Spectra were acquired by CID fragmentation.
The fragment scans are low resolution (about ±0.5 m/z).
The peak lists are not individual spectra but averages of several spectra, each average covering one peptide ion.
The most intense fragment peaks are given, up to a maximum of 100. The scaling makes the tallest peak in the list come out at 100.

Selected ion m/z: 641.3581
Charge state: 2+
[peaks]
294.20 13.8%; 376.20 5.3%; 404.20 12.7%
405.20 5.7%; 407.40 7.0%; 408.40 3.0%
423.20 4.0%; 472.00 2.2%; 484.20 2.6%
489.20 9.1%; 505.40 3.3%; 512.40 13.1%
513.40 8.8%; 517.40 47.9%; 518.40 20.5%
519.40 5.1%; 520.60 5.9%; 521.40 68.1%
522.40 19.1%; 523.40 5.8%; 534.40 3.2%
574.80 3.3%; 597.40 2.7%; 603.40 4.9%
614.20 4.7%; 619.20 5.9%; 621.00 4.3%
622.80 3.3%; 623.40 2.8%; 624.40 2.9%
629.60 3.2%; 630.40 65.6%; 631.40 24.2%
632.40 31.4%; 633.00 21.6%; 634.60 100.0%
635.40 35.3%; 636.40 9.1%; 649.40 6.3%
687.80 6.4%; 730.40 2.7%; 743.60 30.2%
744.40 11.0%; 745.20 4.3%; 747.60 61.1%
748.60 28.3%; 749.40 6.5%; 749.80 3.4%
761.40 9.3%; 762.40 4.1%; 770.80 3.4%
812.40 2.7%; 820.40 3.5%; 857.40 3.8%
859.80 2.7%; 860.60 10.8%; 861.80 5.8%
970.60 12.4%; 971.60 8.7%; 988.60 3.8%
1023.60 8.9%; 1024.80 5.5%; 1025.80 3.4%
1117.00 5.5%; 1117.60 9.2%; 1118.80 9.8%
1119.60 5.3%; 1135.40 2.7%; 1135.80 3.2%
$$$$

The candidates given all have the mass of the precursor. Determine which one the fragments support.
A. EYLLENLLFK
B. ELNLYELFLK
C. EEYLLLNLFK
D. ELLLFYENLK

Candidate C: EEYLLLNLFK. Matched fragment ions of the b and y series: 8 for A, 7 for B, 11 for C and 3 for D.

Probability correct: 99%
Annotated peaks:
* 294.20 = y2
* 404.20 = b3-H2O
* 407.40 = y3
* 512.40 = y8(2+)
* 517.40 = b4-H2O
* 518.40 = b4-H2O M+1
* 521.40 = y4
* 522.40 = y4 M+1
* 630.40 = b5-H2O
* 631.40 = b5-H2O M+1
* 632.40 = parent-H2O(2+)
* 634.60 = y5
* 635.40 = y5 M+1
* 730.40 = y6-NH3
* 747.60 = y6
* 748.60 = y6 M+1
* 761.40 = b6
* 762.40 = b6 M+1
* 857.40 = b7-H2O
* 860.60 = y7
* 970.60 = b8-H2O
* 988.60 = b8
* 1023.60 = y8
* 1117.60 = b9-H2O